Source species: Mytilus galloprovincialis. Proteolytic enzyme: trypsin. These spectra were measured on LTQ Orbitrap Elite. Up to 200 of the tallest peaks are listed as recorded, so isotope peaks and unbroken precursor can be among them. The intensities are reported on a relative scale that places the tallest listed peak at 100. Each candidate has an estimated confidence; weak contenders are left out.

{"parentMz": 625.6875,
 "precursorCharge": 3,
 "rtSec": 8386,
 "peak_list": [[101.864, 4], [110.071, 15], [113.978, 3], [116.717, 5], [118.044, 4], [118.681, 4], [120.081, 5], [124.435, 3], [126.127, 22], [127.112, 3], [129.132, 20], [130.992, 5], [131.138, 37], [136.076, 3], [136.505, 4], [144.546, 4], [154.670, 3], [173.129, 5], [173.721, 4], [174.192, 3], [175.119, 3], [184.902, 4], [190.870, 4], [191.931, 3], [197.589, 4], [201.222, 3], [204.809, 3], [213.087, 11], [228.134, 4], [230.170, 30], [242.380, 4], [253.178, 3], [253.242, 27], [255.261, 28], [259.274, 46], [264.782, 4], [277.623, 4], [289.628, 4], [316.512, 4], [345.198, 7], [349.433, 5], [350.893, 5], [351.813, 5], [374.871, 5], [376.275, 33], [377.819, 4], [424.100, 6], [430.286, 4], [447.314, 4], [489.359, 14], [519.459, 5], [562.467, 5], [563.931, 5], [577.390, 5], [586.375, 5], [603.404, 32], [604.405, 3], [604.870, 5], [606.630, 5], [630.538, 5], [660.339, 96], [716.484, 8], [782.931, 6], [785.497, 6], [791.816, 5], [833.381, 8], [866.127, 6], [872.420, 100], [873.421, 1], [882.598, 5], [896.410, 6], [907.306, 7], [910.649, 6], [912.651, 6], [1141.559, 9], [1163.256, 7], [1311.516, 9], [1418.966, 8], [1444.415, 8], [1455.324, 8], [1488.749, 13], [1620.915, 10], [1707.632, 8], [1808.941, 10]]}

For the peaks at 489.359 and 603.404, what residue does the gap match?
Observed difference: 114.045. Matching residue: asparagine (N). Residue mass: 114.043.

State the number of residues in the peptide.
13 amino acid residues.

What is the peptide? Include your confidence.
[+229.1629]-DISDPDVTSINIK[+229.1629] - 0.99

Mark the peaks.
reporter ion 126.127, reporter ion 129.132, reporter ion 131.138, int DP 213.087, int IN 228.134, intact tag 230.170, b1 345.198, y1 376.275, a2 430.286, y2 489.359, y3-NH3 586.375, y3 603.404, y3 isotope 604.405, b4 660.339, y4 716.484, b6 872.420, b6 isotope 873.421, b9-H2O 1141.559

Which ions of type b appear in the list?
b1, b4 and b6.

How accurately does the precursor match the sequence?
Theory gives m/z 625.6874; the error is then +0.2 ppm.

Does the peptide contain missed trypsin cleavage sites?
Missed cleavages: none.